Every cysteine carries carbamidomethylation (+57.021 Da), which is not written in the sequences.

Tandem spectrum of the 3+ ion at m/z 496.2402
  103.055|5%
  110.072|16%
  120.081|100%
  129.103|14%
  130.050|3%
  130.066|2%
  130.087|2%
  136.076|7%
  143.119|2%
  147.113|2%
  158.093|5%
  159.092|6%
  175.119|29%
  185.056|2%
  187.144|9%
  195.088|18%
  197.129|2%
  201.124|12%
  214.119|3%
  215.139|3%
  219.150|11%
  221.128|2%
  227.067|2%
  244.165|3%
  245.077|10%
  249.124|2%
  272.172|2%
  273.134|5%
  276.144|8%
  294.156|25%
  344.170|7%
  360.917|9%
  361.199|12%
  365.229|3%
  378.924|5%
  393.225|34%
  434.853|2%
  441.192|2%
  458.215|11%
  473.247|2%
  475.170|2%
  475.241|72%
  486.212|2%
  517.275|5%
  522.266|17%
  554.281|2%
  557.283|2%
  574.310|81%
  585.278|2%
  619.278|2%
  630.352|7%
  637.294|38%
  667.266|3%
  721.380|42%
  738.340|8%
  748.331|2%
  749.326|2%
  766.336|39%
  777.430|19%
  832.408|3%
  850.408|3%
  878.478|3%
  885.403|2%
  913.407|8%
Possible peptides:
1) HGVVEDEFVNWR	near certain, 99%
Chemical formula: C67H95N19O20; Calculated monoisotopic mass: 1485.7001 Da; Explained intensity: 79%; Bond coverage: 10 of 11; Protein: Metallo-beta-lactamase domain-containing protein (BJF96_g3836, A0A2J8C7I3); Measured neutral mass: 1485.699 Da; Order taken from the database: H1-G2
Identified fragments: 110.072 = imm H, 120.081 = imm F, 158.093 = y1-NH3, 159.092 = imm W, 175.119 = y1, 195.088 = b2, 214.119 = internal-VN, 227.067 = internal-ED-H2O, 245.077 = internal-ED, 276.144 = b3-H2O, 294.156 = b3, 344.170 = y2-NH3, 361.199 = y2, 365.229 = a4, 393.225 = b4, 458.215 = y3-NH3, 475.241 = y3, 522.266 = b5, 557.283 = y4-NH3, 574.310 = y4, 619.278 = b6-H2O, 637.294 = b6, 721.380 = y5, 738.340 = a7, 748.331 = b7-H2O, 766.336 = b7, 832.408 = y6-H2O, 913.407 = b8

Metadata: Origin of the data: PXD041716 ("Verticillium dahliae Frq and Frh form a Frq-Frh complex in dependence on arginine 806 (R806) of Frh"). The sample originates from Verticillium dahliae JR2. Sample conditions: strain: JR2; material: mycelium; medium: simulated xylem medium; time: 2 days; extract: GFP pull-down eluate. The digest was prepared with trypsin. Tandem mass spectra were obtained on Q Exactive HF. Where isotope peaks gave a fragment's charge, it was converted to its singly charged m/z.